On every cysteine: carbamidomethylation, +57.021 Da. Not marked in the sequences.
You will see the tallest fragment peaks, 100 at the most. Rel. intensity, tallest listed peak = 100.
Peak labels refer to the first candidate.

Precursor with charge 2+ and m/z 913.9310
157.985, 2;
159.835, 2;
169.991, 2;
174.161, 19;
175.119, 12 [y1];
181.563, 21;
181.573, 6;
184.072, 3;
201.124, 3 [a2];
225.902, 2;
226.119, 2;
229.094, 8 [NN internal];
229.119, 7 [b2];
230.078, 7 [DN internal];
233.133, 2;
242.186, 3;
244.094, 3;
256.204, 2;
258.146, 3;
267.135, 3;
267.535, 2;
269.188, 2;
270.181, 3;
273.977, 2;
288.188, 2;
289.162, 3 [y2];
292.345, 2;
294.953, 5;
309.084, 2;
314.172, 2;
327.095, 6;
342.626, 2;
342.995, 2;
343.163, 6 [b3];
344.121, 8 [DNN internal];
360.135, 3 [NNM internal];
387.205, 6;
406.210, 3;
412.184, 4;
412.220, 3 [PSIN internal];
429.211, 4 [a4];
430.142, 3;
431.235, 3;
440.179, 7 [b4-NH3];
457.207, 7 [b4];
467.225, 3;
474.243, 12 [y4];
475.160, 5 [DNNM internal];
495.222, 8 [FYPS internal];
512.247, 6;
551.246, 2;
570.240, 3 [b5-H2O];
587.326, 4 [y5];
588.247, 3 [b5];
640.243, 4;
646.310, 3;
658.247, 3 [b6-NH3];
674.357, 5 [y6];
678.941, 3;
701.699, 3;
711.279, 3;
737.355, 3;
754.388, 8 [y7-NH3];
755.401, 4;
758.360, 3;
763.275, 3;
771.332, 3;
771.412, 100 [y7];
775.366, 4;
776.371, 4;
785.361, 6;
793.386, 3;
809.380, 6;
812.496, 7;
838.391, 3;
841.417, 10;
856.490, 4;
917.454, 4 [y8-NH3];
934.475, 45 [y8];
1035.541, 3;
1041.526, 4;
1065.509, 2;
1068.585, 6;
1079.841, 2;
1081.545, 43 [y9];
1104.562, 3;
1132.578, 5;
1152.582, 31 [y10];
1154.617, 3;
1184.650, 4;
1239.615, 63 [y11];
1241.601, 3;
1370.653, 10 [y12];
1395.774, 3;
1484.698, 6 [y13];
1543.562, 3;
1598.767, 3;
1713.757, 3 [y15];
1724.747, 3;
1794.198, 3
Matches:
- IDNNMSAFYPSINANR: 99%
Modified residues: none | Calculated monoisotopic mass: 1825.8417 Da | Precursor error: +3.1 ppm | Bond coverage: 14 of 15 | Source protein: Metal resistance protein YCF1 (YCF1, P39109) | Position in protein: 1159-1174 | Neutral mass: 1825.847 Da | Residues the ladder does not order: N13-A14

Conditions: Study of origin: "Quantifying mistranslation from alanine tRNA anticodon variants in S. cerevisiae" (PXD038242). Species of origin: Saccharomyces cerevisiae. Recorded for this sample: material: cells; medium: medium lacking leucine and uracil. The protease used was trypsin. Instrument used: Orbitrap Eclipse. Fragmentation used: HCD.